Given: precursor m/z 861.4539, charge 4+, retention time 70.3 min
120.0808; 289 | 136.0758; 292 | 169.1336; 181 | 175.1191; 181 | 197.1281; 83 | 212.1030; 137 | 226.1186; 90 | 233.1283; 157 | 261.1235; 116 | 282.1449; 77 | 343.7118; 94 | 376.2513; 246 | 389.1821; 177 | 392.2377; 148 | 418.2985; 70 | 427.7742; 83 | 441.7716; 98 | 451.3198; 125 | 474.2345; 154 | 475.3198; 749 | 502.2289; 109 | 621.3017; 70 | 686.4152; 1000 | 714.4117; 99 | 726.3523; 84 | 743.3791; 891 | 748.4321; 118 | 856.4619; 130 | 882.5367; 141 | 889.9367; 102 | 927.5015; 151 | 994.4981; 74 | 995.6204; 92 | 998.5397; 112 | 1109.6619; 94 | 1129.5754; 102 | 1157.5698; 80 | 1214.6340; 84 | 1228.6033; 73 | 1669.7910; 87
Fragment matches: 120.08 [F immonium]; 136.08 [Y immonium]; 169.13 [int. VP-CO]; 175.12 [y1]; 197.13 [int. VP]; 212.10 [int. PN]; 226.12 [int. QP]; 233.13 [int. PY-CO]; 261.12 [int. PY]; 282.14 [int. PPS]; 376.25 [b1]; 389.18 [int. PYQ]; 475.32 [b2]; 502.23 [int. PPSGY]; 686.42 [b4]; 726.35 [y6-NH3]; 743.38 [y6]; 856.46 [y7]; 882.54 [b6]; 927.50 [y8]; 995.62 [b7]; 998.54 [y9]; 1109.66 [b8]; 1129.58 [y10]
Possible peptides:
* [TMTpro]-AVPNPVINPYQPAPPSGYFMAAIPQTQNR (0.90)
Modifications: a TMTpro tag on the N-terminus
Calculated mass: 3441.7828 Da
Intensity explained: 78%
Bonds covered: 12 of 28
Protein match: Polyadenylate-binding protein 1 (PABPC1, P11940)
Species: Homo sapiens
Observed mass: 3441.786 Da

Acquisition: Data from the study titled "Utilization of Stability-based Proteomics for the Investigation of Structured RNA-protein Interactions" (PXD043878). Organism(s): Homo sapiens. Recorded for this sample: strain: LNCaP; material: nuclear lysate. Protease used: trypsin. Acquisition: HCD on Orbitrap Exploris 480.